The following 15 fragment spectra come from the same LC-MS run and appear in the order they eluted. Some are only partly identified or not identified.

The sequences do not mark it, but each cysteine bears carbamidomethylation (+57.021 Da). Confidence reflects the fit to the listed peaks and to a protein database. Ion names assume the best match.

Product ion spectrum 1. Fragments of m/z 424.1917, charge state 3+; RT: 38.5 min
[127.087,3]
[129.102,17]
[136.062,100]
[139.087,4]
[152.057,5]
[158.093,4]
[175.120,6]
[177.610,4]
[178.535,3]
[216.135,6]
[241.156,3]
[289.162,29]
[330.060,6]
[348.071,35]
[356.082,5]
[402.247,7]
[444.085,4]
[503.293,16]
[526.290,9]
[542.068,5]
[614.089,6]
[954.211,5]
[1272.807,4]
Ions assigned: y1 +R 175.120; y3 +GG 289.162; y4 +L 402.247; y5 +T 503.293; b2 +SK 216.135; y1-NH3 158.093
Suggested sequence: SKS[Phospho]PCQTLGGR (0.95)

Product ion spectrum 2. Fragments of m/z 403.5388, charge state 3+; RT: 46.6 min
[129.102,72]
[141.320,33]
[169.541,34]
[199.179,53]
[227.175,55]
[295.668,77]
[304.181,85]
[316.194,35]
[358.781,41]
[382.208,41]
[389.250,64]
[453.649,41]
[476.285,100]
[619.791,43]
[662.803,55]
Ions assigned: y3 +LTR 389.250; y4 +S 476.285
Suggested sequence: KPSVGS[Phospho]PSLTR (0.50); or KPS[Phospho]VGSPSLTR (0.10)
The peaks do not settle the modification site.

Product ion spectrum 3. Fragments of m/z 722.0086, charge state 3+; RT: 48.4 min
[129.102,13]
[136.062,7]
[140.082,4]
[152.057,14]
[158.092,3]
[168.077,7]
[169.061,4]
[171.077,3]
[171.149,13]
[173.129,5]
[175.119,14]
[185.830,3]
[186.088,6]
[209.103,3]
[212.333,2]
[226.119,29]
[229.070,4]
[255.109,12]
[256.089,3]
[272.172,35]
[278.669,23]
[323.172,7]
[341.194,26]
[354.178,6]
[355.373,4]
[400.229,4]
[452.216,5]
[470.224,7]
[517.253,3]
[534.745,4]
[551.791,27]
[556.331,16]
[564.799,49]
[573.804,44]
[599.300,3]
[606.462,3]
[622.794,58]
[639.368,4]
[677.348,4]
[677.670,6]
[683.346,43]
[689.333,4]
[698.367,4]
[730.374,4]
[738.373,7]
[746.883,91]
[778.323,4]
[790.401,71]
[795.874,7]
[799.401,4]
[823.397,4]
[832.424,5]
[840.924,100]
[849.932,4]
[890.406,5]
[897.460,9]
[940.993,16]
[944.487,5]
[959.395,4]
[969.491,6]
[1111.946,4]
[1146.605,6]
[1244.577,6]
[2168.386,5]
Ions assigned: y1 +R 175.119; y4 +PQR 556.331; y4 2+ 278.669; y13 2+ 795.874; b2 +QG 186.088; b8 799.401; y5-H3PO4 639.368; y8-H2O 2+ 517.253; y12-H3PO4 2+ 698.367; y13-H3PO4 2+ 746.883; y14-H3PO4 2+ 790.401; y15-H3PO4 2+ 840.924; y16-H3PO4 2+ 897.460; y17-H3PO4 2+ 940.993; y18-H3PO4 2+ 969.491; b2-H2O 168.077; b2-NH3 169.061; b3-H2O 255.109; b3-NH3 256.089; b5-NH3 470.224; a2 158.092; int(PQ) 226.119
Suggested sequence: QGSITSPQANEQSVT[Phospho]PQRR (0.90); or QGSITSPQANEQS[Phospho]VTPQRR (0.05)
The peaks do not settle the modification site.

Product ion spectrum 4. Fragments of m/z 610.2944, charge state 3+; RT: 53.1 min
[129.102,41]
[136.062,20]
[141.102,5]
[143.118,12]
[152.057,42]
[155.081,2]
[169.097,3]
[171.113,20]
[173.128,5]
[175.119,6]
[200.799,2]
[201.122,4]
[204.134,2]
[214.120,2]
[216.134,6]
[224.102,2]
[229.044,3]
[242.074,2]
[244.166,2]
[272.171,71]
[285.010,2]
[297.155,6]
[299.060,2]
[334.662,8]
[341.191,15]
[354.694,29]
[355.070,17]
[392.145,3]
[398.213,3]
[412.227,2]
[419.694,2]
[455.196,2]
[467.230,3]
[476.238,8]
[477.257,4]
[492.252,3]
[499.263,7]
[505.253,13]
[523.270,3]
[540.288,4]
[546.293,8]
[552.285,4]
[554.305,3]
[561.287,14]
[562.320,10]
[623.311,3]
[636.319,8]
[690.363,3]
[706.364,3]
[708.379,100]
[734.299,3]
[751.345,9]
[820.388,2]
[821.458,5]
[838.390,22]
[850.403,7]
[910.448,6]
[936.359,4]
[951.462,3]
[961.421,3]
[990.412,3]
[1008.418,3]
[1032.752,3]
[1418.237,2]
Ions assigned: y2 +GK 204.134; y3 +H 341.191; y4 +A 412.227; y5 +Q 540.288; y7 +PA 708.379; y7 2+ 354.694; y8 +I 821.458; b10 1008.418; y1-H2O 129.102; y5-NH3 523.270; b10-H3PO4 910.448; b10-H2O 990.412; int(PAQ) 297.155; int(PAQAH) 505.253
Suggested sequence: MSKPGS[Phospho]PGSVIPAQAHGK (0.60); or MS[Phospho]KPGSPGSVIPAQAHGK (0.15); or MSKPGSPGS[Phospho]VIPAQAHGK (0.15)
The peaks do not settle the modification site.

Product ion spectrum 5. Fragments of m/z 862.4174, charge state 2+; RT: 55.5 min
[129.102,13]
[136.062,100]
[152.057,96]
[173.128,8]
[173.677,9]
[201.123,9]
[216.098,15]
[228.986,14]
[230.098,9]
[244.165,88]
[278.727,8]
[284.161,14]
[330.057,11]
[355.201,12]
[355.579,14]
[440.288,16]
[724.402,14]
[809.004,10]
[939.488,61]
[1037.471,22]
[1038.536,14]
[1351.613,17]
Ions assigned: y2 +PK 244.165; y4 +PV 440.288; y10 1037.471; y13 +SQV 1351.613; b2 +IS 201.123; y1-H2O 129.102; y8-H3PO4 724.402; y10-H3PO4 939.488; b3-H2O 284.161; b4-H2O 355.201; a2 173.128; int(SQ) 216.098
Suggested sequence: ISTASQVSQGTGS[Phospho]PVPK (0.75); or ISTASQVSQGT[Phospho]GSPVPK (0.10)
The peaks do not settle the modification site.

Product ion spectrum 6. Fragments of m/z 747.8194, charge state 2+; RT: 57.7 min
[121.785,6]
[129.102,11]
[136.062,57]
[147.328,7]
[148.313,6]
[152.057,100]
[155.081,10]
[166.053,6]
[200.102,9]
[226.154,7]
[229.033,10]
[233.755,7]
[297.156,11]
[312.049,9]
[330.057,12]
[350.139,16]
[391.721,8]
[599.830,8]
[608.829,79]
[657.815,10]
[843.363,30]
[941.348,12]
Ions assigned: y1 +M[Oxidation] 166.053; y3 +PS 350.139; y8 941.348; b2 +QA 200.102; y8-H3PO4 843.363
Suggested sequence: QATPGVPAQQS[Phospho]PSM[Oxidation] (0.90)

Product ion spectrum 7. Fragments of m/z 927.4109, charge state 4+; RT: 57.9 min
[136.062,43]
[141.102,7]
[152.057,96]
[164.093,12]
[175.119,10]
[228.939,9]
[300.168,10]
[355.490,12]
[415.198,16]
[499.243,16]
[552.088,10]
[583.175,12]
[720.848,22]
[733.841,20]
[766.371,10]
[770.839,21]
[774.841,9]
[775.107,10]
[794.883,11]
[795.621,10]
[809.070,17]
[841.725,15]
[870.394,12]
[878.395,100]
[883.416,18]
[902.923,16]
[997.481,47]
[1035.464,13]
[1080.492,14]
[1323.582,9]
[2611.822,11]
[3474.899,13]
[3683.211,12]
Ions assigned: y1 +R 175.119; y11 997.481; y11 2+ 499.243; y16 2+ 770.839; b2 +IW 300.168; b3 +D 415.198; prec-H3PO4 4+ 902.923
Suggested sequence: IWDPTPSHT[Phospho]PAGAATPGRGDTPGHAT[Phospho]PGHGGATSSAR (0.15); or IWDPTPSHTPAGAATPGRGDT[Phospho]PGHAT[Phospho]PGHGGATSSAR (0.10); or IWDPTPSHTPAGAAT[Phospho]PGRGDTPGHAT[Phospho]PGHGGATSSAR (0.10); or IWDPT[Phospho]PSHTPAGAATPGRGDTPGHAT[Phospho]PGHGGATSSAR (0.10)
The peaks do not settle the modification site.

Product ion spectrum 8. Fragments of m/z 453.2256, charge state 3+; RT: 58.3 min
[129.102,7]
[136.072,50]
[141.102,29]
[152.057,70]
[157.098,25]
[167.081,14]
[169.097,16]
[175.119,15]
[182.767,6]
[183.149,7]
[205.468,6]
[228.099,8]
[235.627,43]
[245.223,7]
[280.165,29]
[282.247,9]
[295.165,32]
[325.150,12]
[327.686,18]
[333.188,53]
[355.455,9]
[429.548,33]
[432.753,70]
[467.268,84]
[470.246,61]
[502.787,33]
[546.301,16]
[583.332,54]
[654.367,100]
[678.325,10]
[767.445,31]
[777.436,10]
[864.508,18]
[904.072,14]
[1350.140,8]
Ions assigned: y1 +R 175.119; y3 +AS 333.188; y4 +H 470.246; y4 2+ 235.627; y5 +L 583.332; y6 +A 654.367; y6 2+ 327.686; y7 +L 767.445; y8 +P 864.508; y8 2+ 432.753; y12 3+ 429.548; b2 +AP 169.097; y9-H3PO4 2+ 467.268; y10-H3PO4 2+ 502.787; y11-H3PO4 2+ 546.301; a2 141.102
Suggested sequence: APSAS[Phospho]PLALHASR (0.99)

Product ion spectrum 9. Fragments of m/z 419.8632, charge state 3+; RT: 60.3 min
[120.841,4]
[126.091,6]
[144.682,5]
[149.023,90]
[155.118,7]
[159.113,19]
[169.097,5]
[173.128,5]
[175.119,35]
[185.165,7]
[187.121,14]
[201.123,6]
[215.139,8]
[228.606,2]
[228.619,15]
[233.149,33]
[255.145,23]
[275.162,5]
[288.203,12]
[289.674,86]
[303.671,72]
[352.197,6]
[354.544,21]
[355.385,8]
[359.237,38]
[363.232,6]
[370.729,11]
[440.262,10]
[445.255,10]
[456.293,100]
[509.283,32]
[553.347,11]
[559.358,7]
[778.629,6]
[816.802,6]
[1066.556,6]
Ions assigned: y1 +R 175.119; y2 +I 288.203; y3 +A 359.237; y4 +P 456.293; y5 +P 553.347; b2 +SL 201.123; b4-H3PO4 440.262; a2 173.128
Suggested sequence: SLT[Phospho]RS[Phospho]PPAIR (0.65); or S[Phospho]LTRS[Phospho]PPAIR (0.30); or S[Phospho]LT[Phospho]RSPPAIR (0.05)
The peaks do not settle the modification site.

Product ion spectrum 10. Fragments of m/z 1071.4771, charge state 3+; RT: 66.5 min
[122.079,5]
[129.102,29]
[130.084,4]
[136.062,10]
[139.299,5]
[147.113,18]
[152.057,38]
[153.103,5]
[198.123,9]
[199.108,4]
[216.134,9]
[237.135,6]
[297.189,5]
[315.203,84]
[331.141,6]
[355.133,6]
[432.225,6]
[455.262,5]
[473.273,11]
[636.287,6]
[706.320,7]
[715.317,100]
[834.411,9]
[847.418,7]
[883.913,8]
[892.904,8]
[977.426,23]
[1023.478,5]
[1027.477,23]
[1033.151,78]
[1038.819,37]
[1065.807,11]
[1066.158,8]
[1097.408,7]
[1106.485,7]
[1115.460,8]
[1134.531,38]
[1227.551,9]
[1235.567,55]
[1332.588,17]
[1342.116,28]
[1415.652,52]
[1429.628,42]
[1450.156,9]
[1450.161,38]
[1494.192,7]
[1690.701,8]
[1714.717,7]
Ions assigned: y1 +K 147.113; y3 +PA 315.203; y5 +GT 473.273; y10 977.426; y11 +E 1106.485; y13 +PE 1332.588; y14 +P 1429.628; y14 2+ 715.317; y23 2+ 1134.531; y25 2+ +SD 1235.567; y27 2+ +NV 1342.116; y28 2+ +F 1415.652; b2 +KS 216.134; b11 2+ 636.287; y1-H2O 129.102; y1-NH3 130.084; y3-H2O 297.189; y5-H2O 455.262; y14-H2O 2+ 706.320; y29-H3PO4 2+ 1450.161; b2-H2O 198.123; b2-NH3 199.108; b4-H3PO4 432.225; a3 355.133; prec-H3PO4 3+ 1038.819; prec-NH3 3+ 1065.807
Suggested sequence: KSS[Phospho]FNVSDVARPEAAGSPPEEGGCTEGTPAK (0.75); or KS[Phospho]SFNVSDVARPEAAGSPPEEGGCTEGTPAK (0.10)
The peaks do not settle the modification site.

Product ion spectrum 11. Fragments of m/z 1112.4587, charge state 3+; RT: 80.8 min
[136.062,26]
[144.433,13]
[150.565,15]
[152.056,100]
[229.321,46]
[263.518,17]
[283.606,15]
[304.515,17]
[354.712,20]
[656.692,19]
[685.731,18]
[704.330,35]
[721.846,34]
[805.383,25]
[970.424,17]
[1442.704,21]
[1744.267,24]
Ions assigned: y6 704.330; y7 +T 805.383; y13 1442.704; y13 2+ 721.846
Suggested sequence: TEQDPNCSEPDAEGVS[Phospho]PPPVESQTPMDVDK (0.40); or TEQDPNCS[Phospho]EPDAEGVSPPPVESQTPMDVDK (0.10)
The peaks do not settle the modification site.

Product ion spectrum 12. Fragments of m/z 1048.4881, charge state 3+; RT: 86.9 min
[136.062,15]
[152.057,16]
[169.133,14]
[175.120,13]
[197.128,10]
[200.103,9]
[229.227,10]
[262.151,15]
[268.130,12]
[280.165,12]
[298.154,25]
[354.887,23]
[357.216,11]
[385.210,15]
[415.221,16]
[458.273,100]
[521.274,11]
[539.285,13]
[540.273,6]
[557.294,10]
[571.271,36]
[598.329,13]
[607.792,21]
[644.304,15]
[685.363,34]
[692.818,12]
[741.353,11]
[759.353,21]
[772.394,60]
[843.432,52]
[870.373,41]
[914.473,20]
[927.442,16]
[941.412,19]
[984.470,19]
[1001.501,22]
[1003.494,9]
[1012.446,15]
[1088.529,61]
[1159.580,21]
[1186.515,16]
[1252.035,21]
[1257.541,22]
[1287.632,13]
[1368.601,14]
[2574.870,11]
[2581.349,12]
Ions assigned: y1 +R 175.120; y2 +S 262.151; y4 +PV 458.273; y8 870.373; y9 +A 941.412; y10 +A 1012.446; y12 +SS 1186.515; y13 +A 1257.541; b4 385.210; b6 +TA 557.294; b8 +SD 759.353; b10 +PA 927.442; b11 +G 984.470; y6-H3PO4 598.329; y7-H3PO4 685.363; y8-H3PO4 772.394; y9-H3PO4 843.432; y10-H3PO4 914.473; y11-H3PO4 1001.501; y12-H3PO4 1088.529; y13-H3PO4 1159.580; y14-H3PO4 1287.632; b3-H2O 268.130; b6-H2O 539.285; b8-H2O 741.353; a4 357.216; int(PV-CO) 169.133; int(PV) 197.128; int(QA) 200.103; int(PVTASD) 571.271
Suggested sequence: TSPVTASDPAGPSYAAATLQASSAASSAS[Phospho]PVSR (0.98)

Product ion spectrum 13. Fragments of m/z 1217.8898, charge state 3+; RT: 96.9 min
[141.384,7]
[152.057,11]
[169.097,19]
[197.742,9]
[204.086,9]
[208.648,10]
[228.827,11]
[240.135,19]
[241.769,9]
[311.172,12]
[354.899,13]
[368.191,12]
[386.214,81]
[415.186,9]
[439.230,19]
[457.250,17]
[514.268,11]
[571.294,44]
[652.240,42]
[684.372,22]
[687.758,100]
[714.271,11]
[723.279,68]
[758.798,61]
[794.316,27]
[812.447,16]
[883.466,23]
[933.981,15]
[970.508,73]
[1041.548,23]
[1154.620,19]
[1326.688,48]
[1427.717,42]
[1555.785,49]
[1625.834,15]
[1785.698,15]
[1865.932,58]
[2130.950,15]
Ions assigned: y3 +PNR 386.214; y4 +A 457.250; y5 +G 514.268; y6 +G 571.294; y7 +L 684.372; y8 +Q 812.447; y9 +A 883.466; y10 +S 970.508; y11 +A 1041.548; y12 +L 1154.620; y14 +GD 1326.688; y15 +T 1427.717; y17 +GA 1555.785; y21 1865.932; int(AP) 169.097; int(APA) 240.135; int(APAA) 311.172; int(PAAAG) 368.191; int(PAAAGA) 439.230
Suggested sequence: IGPPS[Phospho]PGDDEEEAAAAAGAPAAAGATGDLASAQLGGAPNR (0.90)

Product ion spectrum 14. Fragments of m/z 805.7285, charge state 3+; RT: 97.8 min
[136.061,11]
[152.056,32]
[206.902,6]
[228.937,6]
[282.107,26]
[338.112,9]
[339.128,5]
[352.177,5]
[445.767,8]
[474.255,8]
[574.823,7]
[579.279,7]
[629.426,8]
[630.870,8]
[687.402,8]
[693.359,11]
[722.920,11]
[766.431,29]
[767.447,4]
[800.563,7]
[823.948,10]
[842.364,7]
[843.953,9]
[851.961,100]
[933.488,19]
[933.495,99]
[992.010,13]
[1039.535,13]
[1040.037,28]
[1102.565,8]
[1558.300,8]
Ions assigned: y8 2+ 474.255; y12 2+ 687.402; y13 2+ +A 722.920; y14 2+ +S 766.431; y16 2+ +GN 851.961; y17 2+ +Y 933.495; y19 2+ +PD 1039.535; y19 3+ 693.359; b3 +LGS[Phospho] 338.112; y21-H3PO4 2+ 1102.565; y19 2+ M+1 1040.037
Suggested sequence: LGS[Phospho]PDYGNSALLSLPGYRPTTR (0.90)

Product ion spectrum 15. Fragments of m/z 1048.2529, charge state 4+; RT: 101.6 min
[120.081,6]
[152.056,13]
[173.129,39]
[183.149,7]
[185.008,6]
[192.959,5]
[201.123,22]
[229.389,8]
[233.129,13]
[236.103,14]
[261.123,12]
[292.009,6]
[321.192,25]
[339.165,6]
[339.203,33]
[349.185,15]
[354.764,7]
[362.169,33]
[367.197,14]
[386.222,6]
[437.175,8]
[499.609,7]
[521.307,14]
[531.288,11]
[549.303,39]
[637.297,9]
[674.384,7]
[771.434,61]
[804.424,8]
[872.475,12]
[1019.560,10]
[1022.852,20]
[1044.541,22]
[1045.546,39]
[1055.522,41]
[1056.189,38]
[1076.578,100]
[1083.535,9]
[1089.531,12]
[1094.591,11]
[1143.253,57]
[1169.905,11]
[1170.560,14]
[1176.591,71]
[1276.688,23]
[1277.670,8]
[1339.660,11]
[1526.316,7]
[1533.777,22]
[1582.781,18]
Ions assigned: y6 674.384; y7 +P 771.434; y7 2+ 386.222; y8 +T 872.475; y9 +F 1019.560; y10 +G 1076.578; y12 +TV 1276.688; y30 2+ 1582.781; y30 3+ 1055.522; b2 +TV 201.123; y30-H3PO4 2+ 1533.777; a2 173.129; int(PYT) 362.169; imm F 120.081
Suggested sequence: TVSS[Phospho]PIPYTPS[Phospho]PSSSRPISPGLSYASHTVGFTPPTSLTR (0.25); or TVSSPIPYT[Phospho]PS[Phospho]PSSSRPISPGLSYASHTVGFTPPTSLTR (0.05); or TVS[Phospho]SPIPYTPSPSSSRPIS[Phospho]PGLSYASHTVGFTPPTSLTR (0.05); or TVS[Phospho]SPIPYTPS[Phospho]PSSSRPISPGLSYASHTVGFTPPTSLTR (0.05)
The peaks do not settle the modification site.

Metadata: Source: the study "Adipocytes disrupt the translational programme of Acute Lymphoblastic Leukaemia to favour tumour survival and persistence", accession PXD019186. Taxonomy: Homo sapiens. Conditions of this sample: strain: Nalm-6; material: leukaemia cells isolated from co-culture; health: acute lymphoblastic leukaemia; medium: RPMI 1640 with 10% FBS; extract: phosphopeptides (TiO2 enrichment). Proteolysis was carried out with trypsin. The spectra were recorded on Q Exactive.